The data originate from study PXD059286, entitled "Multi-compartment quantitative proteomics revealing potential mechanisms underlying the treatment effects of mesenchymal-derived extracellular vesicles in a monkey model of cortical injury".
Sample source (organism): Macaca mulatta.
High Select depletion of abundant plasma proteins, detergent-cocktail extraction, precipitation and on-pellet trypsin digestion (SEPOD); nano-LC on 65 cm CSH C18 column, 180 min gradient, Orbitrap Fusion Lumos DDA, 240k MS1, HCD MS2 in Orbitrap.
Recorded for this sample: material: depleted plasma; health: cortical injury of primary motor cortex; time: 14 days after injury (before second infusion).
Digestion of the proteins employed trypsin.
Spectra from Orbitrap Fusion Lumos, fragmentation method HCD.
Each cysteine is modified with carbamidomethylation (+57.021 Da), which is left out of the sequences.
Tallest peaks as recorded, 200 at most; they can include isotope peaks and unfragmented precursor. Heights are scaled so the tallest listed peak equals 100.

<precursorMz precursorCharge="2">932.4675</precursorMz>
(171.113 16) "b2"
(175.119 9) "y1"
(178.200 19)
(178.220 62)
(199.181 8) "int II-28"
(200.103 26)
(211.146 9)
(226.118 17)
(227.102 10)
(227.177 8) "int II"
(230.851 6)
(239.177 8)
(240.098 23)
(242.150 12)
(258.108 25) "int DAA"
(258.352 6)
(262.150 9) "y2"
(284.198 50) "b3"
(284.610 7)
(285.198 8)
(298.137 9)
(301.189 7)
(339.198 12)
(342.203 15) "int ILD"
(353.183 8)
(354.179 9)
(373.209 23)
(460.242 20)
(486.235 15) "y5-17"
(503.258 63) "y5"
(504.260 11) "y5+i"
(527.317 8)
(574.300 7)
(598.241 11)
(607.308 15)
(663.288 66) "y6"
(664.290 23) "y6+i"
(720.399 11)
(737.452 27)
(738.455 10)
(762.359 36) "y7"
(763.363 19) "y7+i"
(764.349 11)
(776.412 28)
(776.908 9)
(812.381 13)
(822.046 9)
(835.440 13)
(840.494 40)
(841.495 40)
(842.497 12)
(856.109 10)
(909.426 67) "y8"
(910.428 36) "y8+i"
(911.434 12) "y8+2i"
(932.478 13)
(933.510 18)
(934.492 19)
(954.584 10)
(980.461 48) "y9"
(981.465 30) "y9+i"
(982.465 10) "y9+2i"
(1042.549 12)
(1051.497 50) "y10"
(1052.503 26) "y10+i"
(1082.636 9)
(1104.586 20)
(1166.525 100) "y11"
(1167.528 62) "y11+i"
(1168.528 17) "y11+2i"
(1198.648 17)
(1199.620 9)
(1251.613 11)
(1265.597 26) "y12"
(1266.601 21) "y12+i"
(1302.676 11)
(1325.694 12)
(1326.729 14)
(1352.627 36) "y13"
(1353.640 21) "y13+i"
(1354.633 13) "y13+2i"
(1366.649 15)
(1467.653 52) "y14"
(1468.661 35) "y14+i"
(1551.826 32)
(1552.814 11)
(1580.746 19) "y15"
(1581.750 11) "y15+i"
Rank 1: GIILDSVDAAFVCPGSSR
Confidence: 0.99
Close rivals: none
Calculated mass: 1862.9196 Da | Error: +0.4 ppm | Share of listed intensity explained: 57% | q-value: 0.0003 | Observed mass: 1862.920 Da | Peptide ends: one end was not made by the enzyme